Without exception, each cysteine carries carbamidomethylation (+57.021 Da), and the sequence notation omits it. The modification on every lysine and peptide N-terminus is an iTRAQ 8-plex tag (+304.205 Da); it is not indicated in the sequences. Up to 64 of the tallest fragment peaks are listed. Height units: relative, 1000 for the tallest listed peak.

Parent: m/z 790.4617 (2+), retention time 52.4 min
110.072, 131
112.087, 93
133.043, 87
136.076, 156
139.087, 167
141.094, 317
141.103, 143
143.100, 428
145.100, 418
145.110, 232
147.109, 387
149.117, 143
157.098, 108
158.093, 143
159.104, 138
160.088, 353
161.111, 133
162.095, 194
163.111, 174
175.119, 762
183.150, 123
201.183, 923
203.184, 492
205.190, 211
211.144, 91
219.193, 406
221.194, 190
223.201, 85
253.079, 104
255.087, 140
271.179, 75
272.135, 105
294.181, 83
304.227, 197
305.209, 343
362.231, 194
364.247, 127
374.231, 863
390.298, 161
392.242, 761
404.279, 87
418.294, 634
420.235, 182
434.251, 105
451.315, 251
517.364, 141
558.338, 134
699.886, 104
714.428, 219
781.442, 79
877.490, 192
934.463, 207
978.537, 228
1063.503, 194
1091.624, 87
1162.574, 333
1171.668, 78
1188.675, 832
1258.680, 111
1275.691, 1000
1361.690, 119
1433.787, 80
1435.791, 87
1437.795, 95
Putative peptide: SPLTYGVGVLNR
Posterior probability: 99%
Formula: C64[13C]7H118N19[15N]O20
Precursor error: +3.3 ppm
Intensity explained: 24%
Backbone bonds with an ion: 7 of 11
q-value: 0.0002
Order taken from the database: G6-V7, G8-N11
Explained peaks: y_1 +R = 175.119; y_5 = 558.338; y_7 +GV = 714.428; y_8 +Y = 877.490; y_9 +T = 978.537; y_10 +L = 1091.624; y_11 +P = 1188.675; b_1 +S = 392.242; y_1-NH3 = 158.093; y_2-NH3 = 272.135; a_1 = 364.247; imm R-NH3 = 112.087; imm Y = 136.076

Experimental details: The sample comes from Homo sapiens. The peptides result from digestion with trypsin. Which instrument? Q Exactive.